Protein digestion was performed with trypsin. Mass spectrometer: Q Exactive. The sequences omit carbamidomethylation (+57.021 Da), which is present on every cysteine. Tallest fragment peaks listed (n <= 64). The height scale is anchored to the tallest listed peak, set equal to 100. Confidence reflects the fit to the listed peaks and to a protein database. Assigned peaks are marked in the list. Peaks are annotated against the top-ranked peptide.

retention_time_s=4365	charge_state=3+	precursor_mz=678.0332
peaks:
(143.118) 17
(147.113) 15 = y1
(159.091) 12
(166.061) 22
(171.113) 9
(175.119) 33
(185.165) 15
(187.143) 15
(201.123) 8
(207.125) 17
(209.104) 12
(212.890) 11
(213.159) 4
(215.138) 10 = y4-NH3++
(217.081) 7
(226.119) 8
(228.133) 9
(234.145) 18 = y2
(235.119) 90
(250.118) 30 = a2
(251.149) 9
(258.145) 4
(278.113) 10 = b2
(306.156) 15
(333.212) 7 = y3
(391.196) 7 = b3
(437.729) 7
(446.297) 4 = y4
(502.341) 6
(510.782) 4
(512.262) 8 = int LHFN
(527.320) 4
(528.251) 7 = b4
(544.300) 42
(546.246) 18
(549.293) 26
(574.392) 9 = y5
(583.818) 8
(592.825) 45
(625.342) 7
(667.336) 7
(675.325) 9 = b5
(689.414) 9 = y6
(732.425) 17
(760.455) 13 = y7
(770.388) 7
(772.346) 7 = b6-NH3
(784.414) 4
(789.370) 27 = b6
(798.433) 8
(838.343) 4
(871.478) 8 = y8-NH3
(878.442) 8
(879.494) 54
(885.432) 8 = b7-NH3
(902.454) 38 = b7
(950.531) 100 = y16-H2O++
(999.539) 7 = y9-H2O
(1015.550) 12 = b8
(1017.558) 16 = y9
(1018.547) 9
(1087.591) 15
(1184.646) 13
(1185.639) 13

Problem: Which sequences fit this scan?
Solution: NYLHFNLIEQADKLVSK
Est. probability: 99%

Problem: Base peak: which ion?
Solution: m/z 950.531 is labelled y16-H2O++, which refers to the last 16 residues (YLHFNLIEQADKLVSK), charge 2+ after loss of water.

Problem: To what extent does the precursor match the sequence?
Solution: Compared with the calculated m/z (678.0336), the error amounts to -0.6 ppm.

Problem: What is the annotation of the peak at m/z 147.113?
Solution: mz=147.113; ion=y1; description=the last residue (K), charge 1+

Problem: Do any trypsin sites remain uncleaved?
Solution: 1: after K13.